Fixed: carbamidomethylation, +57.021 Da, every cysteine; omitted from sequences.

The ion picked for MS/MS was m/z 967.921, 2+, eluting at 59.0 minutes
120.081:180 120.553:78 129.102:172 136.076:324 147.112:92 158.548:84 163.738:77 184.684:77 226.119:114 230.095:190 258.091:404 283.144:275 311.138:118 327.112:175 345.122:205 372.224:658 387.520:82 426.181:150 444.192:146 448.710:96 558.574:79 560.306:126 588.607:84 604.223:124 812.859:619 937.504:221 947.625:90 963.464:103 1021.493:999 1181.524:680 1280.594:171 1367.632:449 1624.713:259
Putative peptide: FYPCSVCPNSYSTPQK - 0.99
Mods: only the fixed ones
Calculated mass: 1933.8339 Da
Share of listed intensity explained: 84%
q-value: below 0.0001
Species: Trichoplusia ni
Identified fragments:
y1+ 147.112
y3+ 372.224
y5+ 560.306
y9+ 1021.493
y10+ 1181.524
y11+ 1280.594
y12+ 1367.632
y14+ 1624.713
y14++ 812.859
b2+ 311.138
y1-H2O+ 129.102
a2+ 283.144
PQ internal 226.119
PC-CO internal 230.095
PC internal 258.091
PCS-H2O internal 327.112
PCS internal 345.122
PCSV internal 444.192
PCSVC internal 604.223
F immonium 120.081
Y immonium 136.076

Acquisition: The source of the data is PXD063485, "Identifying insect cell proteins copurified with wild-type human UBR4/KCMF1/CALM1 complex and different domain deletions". The origin of the sample is Trichoplusia ni. Sample details: strain: High Five cells; material: purified recombinant human UBR4/KCMF1/CALM1 complex with copurified insect proteins; extract: HisTrap affinity and size-exclusion purification. The proteins had been digested by trypsin. Instrument and fragmentation method: Orbitrap Exploris 480, HCD.